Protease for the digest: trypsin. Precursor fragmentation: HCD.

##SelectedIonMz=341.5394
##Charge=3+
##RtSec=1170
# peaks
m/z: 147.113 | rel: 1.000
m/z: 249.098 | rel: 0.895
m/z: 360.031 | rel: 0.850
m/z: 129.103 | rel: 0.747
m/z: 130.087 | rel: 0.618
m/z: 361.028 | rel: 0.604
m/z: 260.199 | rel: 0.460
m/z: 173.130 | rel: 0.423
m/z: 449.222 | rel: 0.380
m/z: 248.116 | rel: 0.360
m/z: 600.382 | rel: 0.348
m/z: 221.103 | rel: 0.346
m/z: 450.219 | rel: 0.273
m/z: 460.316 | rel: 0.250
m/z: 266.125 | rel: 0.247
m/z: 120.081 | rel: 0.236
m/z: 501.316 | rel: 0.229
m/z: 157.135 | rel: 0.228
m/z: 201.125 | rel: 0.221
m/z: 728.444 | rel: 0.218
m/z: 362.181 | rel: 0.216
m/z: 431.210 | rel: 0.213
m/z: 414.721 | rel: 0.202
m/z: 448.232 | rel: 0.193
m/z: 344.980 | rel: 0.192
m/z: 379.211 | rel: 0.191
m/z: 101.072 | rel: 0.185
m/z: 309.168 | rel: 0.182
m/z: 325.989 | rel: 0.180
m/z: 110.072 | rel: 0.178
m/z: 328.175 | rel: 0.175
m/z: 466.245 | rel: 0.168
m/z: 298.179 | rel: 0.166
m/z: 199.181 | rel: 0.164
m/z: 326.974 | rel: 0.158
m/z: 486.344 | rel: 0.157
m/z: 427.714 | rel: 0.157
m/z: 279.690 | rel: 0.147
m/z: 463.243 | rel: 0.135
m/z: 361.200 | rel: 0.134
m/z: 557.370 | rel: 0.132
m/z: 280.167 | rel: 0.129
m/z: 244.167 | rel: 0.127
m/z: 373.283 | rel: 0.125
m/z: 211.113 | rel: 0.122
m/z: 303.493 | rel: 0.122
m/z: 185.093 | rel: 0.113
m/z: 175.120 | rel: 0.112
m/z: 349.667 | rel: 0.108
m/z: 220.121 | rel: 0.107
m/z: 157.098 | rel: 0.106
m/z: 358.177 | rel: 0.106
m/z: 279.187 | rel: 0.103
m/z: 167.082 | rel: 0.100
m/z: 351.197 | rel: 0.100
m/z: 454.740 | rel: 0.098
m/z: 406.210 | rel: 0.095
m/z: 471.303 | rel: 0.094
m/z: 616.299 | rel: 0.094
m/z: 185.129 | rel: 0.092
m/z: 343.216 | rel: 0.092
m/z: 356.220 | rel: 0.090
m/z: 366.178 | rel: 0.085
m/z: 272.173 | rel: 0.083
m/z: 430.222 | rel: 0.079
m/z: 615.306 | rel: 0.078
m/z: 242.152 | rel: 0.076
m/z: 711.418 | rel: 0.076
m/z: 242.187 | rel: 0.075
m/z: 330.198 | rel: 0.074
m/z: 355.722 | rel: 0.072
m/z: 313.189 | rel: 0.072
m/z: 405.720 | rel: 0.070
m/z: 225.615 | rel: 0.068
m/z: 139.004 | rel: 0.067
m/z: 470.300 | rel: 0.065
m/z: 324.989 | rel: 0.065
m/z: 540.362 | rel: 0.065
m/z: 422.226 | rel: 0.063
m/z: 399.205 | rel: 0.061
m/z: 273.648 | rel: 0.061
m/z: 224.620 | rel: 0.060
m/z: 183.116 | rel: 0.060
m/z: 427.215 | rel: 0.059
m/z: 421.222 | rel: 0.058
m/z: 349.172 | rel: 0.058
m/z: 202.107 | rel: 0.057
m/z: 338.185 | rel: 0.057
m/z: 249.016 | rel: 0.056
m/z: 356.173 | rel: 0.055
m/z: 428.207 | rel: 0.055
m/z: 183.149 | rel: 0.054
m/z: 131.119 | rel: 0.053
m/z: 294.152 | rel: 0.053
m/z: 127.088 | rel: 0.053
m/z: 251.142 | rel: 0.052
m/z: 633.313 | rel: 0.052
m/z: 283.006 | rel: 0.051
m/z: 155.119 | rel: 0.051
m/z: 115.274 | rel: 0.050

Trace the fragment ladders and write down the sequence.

The precursor m/z of 341.5394 at charge 3+ translates to a neutral mass of 1021.596 Da.

Start at 19.018 (water plus a proton) and follow the y series from the C-terminus:
y1 147.113: +128.095 = K
y2 260.199: +113.086 = L/I
y3 373.283: +113.084 = L/I
y4 460.316: +87.033 = S
y5 557.370: +97.054 = P
From the last y ion to the whole peptide (MH+): 465.23 = a stretch that the mass alone does not identify

b ladder, read from the N-terminal end, beginning with a proton (1.007):
b2 266.125: +265.118 = maybe H + Q; order not shown
b3 379.211: +113.086 = L/I
b4 466.245: +87.034 = S

What the steps support is {265.118}LSPSLLK; they leave the rest open. Leu and Ile weigh the same, so both are written L.

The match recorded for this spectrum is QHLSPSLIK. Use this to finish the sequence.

QH weighs 265.117, for the gap of 265.118.
The whole peptide comes to 1021.592 Da, against 1021.596 measured.

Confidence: very high
Fragment annotation: a1 = 101.072; immonium H = 110.072; y1-H2O = 129.103; y1-NH3 = 130.087; y1 = 147.113; b4-H2O++ = 224.620; y2-H2O = 242.187; b2-H2O = 248.116; b2-NH3 = 249.098; y2 = 260.199; b2 = 266.125; y5++ = 279.187; int. LSP-H2O = 280.167; int. LSP = 298.179; int. HLS = 338.185; b3-H2O = 361.200; b3-NH3 = 362.181; y3 = 373.283; b3 = 379.211; b4-H2O = 448.232; b4-NH3 = 449.222; y4 = 460.316; b4 = 466.245; y5 = 557.370